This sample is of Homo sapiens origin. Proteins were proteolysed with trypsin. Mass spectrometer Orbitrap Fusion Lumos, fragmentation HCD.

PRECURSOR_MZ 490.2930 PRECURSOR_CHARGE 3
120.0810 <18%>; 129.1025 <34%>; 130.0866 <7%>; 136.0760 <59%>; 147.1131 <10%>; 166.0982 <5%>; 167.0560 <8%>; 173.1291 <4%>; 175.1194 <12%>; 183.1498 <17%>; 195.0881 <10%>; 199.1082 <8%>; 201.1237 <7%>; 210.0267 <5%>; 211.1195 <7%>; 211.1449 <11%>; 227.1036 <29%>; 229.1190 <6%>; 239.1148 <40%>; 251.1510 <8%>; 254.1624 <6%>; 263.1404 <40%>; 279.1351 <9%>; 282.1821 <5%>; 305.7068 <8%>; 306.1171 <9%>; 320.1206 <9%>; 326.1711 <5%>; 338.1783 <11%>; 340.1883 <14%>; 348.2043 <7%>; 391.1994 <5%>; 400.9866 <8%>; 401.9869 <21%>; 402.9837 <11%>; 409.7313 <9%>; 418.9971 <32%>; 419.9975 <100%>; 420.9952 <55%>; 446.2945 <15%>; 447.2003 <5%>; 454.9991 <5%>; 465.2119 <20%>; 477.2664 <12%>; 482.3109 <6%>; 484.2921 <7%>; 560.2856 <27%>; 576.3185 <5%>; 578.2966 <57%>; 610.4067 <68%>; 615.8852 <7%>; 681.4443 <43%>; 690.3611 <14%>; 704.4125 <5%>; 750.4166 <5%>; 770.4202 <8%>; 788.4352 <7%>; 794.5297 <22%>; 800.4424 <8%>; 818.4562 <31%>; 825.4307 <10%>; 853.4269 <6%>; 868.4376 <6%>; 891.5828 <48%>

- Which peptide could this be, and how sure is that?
  HTPELPLAPRPLK
ID confidence: confident
Other possibilities: none

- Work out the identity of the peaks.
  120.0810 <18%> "?"; 129.1025 <34%> "y1-H2O"; 130.0866 <7%> "y1-NH3"; 136.0760 <59%> "?"; 147.1131 <10%> "y1"; 166.0982 <5%> "?"; 167.0560 <8%> "?"; 173.1291 <4%> "?"; 175.1194 <12%> "?"; 183.1498 <17%> "?"; 195.0881 <10%> "?"; 199.1082 <8%> "?"; 201.1237 <7%> "?"; 210.0267 <5%> "?"; 211.1195 <7%> "a2"; 211.1449 <11%> "?"; 227.1036 <29%> "?"; 229.1190 <6%> "?"; 239.1148 <40%> "b2"; 251.1510 <8%> "?"; 254.1624 <6%> "?"; 263.1404 <40%> "?"; 279.1351 <9%> "?"; 282.1821 <5%> "int(PLA)"; 305.7068 <8%> "y5^2"; 306.1171 <9%> "?"; 320.1206 <9%> "?"; 326.1711 <5%> "?"; 338.1783 <11%> "b6^2"; 340.1883 <14%> "int(PEL)"; 348.2043 <7%> "?"; 391.1994 <5%> "?"; 400.9866 <8%> "?"; 401.9869 <21%> "?"; 402.9837 <11%> "?"; 409.7313 <9%> "?"; 418.9971 <32%> "?"; 419.9975 <100%> "?"; 420.9952 <55%> "?"; 446.2945 <15%> "y8^2"; 447.2003 <5%> "b4-H2O"; 454.9991 <5%> "?"; 465.2119 <20%> "b4"; 477.2664 <12%> "?"; 482.3109 <6%> "?"; 484.2921 <7%> "precursor-H2O^3"; 560.2856 <27%> "b5-H2O"; 576.3185 <5%> "?"; 578.2966 <57%> "b5"; 610.4067 <68%> "y5"; 615.8852 <7%> "y11^2"; 681.4443 <43%> "y6"; 690.3611 <14%> "?"; 704.4125 <5%> "?"; 750.4166 <5%> "?"; 770.4202 <8%> "b7-H2O"; 788.4352 <7%> "b7"; 794.5297 <22%> "y7"; 800.4424 <8%> "?"; 818.4562 <31%> "?"; 825.4307 <10%> "?"; 853.4269 <6%> "?"; 868.4376 <6%> "?"; 891.5828 <48%> "y8"

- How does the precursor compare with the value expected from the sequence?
  The m/z calculates to 490.2927, so the error is +0.7 ppm.